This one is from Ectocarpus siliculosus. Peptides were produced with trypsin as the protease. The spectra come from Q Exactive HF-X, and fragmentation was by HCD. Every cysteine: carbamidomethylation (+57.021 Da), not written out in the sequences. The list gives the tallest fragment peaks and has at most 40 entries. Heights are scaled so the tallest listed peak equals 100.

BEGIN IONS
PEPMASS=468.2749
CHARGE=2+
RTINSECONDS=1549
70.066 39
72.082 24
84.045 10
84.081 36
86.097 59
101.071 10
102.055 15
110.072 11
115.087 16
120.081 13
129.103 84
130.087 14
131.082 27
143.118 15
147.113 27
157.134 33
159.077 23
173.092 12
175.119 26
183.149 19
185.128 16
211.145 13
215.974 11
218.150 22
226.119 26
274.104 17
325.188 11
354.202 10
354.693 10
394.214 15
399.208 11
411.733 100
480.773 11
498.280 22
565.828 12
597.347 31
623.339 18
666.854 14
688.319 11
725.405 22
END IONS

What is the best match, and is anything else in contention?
{"LPQVVHSR": "secure, 99%"}

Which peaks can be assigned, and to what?
y1 at 175.12, y3 at 399.21, y4 at 498.28, y5 at 597.35, y6 at 725.41, y7++ at 411.73, b2 at 211.15, y6-H2O++ at 354.20, y6-NH3++ at 354.69, a2 at 183.15, internal PQ at 226.12, internal PQV at 325.19, Imm-P at 70.07, Imm-V at 72.08, Imm-Q-NH3 at 84.05, Imm-L/I at 86.10, Imm-Q at 101.07, Imm-H at 110.07

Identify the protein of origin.
Ribosomal protein L19 (Esi_0024_0173, D8LJA8), residues 53 to 60.